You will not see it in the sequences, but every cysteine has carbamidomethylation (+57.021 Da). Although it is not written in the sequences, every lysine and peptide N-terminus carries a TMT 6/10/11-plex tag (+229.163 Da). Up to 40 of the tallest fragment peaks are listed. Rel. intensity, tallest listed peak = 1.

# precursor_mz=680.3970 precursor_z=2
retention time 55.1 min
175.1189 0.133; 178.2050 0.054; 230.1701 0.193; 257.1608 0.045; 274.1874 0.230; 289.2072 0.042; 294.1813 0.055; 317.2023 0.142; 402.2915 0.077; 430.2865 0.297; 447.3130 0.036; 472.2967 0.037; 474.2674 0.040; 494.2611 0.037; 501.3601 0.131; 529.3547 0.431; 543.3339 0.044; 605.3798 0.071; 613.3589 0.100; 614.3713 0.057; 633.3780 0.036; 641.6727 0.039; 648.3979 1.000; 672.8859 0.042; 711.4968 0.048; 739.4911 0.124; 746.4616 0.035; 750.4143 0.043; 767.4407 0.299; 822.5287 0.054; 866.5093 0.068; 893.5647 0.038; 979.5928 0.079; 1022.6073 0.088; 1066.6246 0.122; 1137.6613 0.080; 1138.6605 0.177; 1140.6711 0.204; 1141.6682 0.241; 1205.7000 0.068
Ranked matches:
#1 SLVPLM[Oxidation]AEVR - 0.99
Formula: C57[13C]4H107N14[15N]O17S | Theoretical neutral mass: 1358.7795 Da | Precursor error: -0.0 ppm | Source protein: Guanidino acid hydrolase, mitochondrial (Agmat, A2AS89) | Position in protein: 260-269 | Organism: Mus musculus | Stretches of unproven order: P4-L5, A7-E8
Ion assignments: 175.1189 -> y1, 230.1701 -> whole tag, 257.1608 -> y2-17, 274.1874 -> y2, 289.2072 -> a1, 317.2023 -> b1, 402.2915 -> a2, 430.2865 -> b2, 474.2674 -> y4, 501.3601 -> a3, 529.3547 -> b3, 648.3979 -> prec-64^2, 711.4968 -> a5, 739.4911 -> b5, 767.4407 -> y7-64, 822.5287 -> b6-64, 866.5093 -> y8-64, 893.5647 -> b7-64, 979.5928 -> y9-64, 1022.6073 -> b8-64

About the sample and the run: Sample from Mus musculus. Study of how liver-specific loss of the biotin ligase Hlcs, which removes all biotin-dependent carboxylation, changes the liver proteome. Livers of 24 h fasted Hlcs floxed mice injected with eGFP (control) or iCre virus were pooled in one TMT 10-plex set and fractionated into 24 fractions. Digest: trypsin. Fragmentation: HCD; instrument: Orbitrap Fusion Lumos.